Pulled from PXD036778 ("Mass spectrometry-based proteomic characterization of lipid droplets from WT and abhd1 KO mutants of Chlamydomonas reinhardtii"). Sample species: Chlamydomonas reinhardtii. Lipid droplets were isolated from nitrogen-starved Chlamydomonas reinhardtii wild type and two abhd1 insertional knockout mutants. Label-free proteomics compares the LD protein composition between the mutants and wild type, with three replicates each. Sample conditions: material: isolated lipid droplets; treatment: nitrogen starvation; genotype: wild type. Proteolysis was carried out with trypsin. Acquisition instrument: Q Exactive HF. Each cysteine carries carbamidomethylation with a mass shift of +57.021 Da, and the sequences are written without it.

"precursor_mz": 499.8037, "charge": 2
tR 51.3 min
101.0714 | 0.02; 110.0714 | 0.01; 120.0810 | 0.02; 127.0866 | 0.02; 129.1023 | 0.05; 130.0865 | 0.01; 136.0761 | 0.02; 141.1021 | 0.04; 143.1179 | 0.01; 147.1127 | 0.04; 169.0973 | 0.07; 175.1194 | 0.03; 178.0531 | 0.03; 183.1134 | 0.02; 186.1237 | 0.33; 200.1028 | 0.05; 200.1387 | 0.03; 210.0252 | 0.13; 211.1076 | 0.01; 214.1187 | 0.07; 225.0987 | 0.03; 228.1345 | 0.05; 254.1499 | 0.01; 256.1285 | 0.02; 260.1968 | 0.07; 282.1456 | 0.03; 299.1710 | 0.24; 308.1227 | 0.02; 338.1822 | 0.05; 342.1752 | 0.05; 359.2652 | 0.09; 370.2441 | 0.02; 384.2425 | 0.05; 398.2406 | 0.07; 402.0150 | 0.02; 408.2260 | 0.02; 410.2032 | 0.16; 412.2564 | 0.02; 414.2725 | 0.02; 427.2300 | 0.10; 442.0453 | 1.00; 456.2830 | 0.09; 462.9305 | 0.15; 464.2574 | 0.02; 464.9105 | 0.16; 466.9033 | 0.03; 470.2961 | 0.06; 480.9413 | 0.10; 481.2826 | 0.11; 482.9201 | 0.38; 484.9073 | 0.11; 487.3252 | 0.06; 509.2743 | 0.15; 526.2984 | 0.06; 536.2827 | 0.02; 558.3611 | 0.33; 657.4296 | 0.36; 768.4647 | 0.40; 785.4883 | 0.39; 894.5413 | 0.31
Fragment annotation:
  147.11 y1 +K
  260.20 y2 +L
  359.27 y3 +V
  487.33 y4 +Q
  558.36 y5 +A
  657.43 y6 +V
  785.49 y7 +Q
  214.12 b2 +NV
  342.18 b3 +Q
  129.10 y1-H2O
  130.09 y1-NH3
  470.30 y4-NH3
  768.46 y7-NH3
  186.12 a2
  299.17 QVA internal
  398.24 VQVA internal
  412.26 AQVL internal
  427.23 QVAQ internal
  101.07 immonium Q
Candidates:
#1 NVQVAQVLK - very strong, 99%
Modifications: none
Chemical formula: C44H79N13O13
Monoisotopic mass: 997.5920 Da
Share of listed intensity explained: 43%
Bond coverage: 7 of 8
Source protein: Chitin-binding type-2 domain-containing protein (CHLRE_08g363100v5, A0A2K3DGN6)
Order not shown by the fragments: N1-V2